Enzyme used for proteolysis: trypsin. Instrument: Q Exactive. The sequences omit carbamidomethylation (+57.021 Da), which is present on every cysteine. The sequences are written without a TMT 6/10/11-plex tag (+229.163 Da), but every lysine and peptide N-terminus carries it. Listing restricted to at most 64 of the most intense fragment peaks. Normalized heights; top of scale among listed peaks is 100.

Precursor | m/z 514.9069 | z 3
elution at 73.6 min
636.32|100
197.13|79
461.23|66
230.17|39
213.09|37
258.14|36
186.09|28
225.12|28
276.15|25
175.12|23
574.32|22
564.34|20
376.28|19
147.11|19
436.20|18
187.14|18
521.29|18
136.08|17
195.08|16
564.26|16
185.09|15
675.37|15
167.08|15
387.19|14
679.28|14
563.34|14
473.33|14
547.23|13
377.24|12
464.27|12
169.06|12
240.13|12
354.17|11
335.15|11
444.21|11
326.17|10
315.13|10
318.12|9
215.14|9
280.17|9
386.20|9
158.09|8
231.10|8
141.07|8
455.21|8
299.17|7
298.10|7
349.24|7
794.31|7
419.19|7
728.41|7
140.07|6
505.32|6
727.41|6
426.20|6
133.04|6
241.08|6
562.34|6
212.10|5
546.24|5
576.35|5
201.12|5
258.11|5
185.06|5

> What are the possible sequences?
FSGDLDDQTCR [high]

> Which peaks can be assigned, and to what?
{"Imm-C(cam)": 133.04, "y1-NH3": 158.09, "y1": 175.12, "tag ion": 230.17, "y2-NH3": 318.12, "y2": 335.15, "a1": 349.24, "b1": 377.24, "y3": 436.20, "b2": 464.27, "b3": 521.29, "y4-H2O": 546.24, "y4-NH3": 547.23, "y4": 564.26, "b4": 636.32, "y5": 679.28, "y6": 794.31}

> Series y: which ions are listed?
y1, y2, y3, y4, y5 and y6.

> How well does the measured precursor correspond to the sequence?
With a calculated m/z of 514.9067, the error comes to +0.4 ppm.

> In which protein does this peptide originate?
Lupus La protein (SSB, P05455), residues 236 to 246.

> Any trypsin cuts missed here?
No missed cleavages.